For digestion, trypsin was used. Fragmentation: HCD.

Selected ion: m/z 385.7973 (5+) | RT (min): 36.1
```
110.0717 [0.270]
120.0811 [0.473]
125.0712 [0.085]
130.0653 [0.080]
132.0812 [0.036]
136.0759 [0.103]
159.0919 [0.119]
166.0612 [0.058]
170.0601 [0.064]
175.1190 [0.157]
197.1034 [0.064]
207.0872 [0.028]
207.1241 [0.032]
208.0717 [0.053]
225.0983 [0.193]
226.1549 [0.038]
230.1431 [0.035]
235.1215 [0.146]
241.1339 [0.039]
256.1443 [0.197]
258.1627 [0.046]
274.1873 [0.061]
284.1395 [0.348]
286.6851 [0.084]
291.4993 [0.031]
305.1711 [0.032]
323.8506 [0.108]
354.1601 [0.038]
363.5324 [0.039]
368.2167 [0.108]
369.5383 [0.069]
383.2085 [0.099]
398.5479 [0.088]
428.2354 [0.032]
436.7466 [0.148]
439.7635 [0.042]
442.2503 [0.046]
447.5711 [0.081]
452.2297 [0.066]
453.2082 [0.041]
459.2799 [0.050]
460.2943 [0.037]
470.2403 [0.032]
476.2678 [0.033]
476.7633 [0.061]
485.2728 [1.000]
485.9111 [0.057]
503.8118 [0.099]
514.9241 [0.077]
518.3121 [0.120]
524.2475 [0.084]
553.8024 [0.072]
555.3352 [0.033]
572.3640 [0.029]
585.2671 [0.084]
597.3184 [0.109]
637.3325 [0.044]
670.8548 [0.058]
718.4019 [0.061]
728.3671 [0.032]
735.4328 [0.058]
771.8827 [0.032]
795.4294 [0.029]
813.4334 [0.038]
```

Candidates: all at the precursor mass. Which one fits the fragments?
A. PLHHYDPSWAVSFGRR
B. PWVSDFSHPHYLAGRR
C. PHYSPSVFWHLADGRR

Candidate B.

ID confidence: 99%
Labelled peaks: 175.1190 y1 | 459.2799 y4 | 230.1431 y4^2 | 572.3640 y5 | 286.6851 y5^2 | 735.4328 y6 | 368.2167 y6^2 | 436.7466 y7^2 | 291.4993 y7^3 | 485.2728 y8^2 | 323.8506 y8^3 | 553.8024 y9^2 | 369.5383 y9^3 | 597.3184 y10^2 | 398.5479 y10^3 | 670.8548 y11^2 | 447.5711 y11^3 | 728.3671 y12^2 | 485.9111 y12^3 | 771.8827 y13^2 | 514.9241 y13^3 | 284.1395 b2 | 383.2085 b3 | 470.2403 b4 | 585.2671 b5 | 442.2503 y4-17 | 555.3352 y5-17 | 718.4019 y6-17 | 428.2354 y7-17^2 | 476.7633 y8-17^2 | 452.2297 b4-18 | 256.1443 a2 | 197.1034 internal-SH-28 | 207.0872 internal-SH-18 | 207.1241 internal-HP-28 | 225.0983 internal-SH | 235.1215 internal-HP | 110.0717 immonium H | 120.0811 immonium F | 136.0759 immonium Y | 159.0919 immonium W